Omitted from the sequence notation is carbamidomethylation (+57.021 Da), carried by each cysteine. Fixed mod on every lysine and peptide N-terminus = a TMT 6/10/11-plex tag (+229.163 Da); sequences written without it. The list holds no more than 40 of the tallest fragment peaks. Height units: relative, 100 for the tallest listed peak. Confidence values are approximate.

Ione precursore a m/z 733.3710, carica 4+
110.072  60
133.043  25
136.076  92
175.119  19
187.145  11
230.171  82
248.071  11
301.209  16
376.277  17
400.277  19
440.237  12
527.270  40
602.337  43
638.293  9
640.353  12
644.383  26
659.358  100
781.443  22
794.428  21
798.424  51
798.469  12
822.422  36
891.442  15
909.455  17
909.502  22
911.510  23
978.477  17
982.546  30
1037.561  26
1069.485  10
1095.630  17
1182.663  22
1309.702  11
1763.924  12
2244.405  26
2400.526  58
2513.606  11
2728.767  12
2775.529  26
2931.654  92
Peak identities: 659.358: b5; 136.076: imm(Y); 230.171: cleaved tag; 110.072: imm(H); 798.424: y8; 602.337: b4; 527.270: y5; 822.422: b6; 982.546: y10; 133.043: imm(C(cam)); 911.510: y9; 1182.663: y12; 794.428: a6; 400.277: b2; 175.119: y1; 909.455: b7; 1095.630: y11; 301.209: b1; 891.442: b7-H2O; 640.353: y6; 440.237: y4; 248.071: SC internal; 1069.485: b8
Match: AVSDGYSCVTLGGDHSLAIGTISGHAR
Estimated confidence: 99%
Close rivals: none
Molecular formula: C121[13C]4H201N36[15N]O42S
Monoisotopic mass: 2929.4555 Da
Precursor error: -0.2 ppm
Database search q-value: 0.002
Protein match: Arginase-2, mitochondrial (ARG2, P78540)

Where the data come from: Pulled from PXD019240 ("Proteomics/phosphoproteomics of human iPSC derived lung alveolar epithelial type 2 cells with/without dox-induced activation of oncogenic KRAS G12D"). Taxonomy: Homo sapiens. Sample conditions: strain: iPSC line with NKX2-1 GFP and SFTPC tdTomato reporters; material: iPSC-derived alveolar epithelial type 2 cells; genotype: doxycycline-inducible KRAS G12D in AAVS1; extract: whole proteome; tmt mix: doxycycline vs vehicle. Proteins were proteolysed with trypsin. Tandem mass spectra were obtained on Q Exactive HF-X. The peak lists were processed by MaxQuant, which moves fragments of known charge to their 1+ m/z.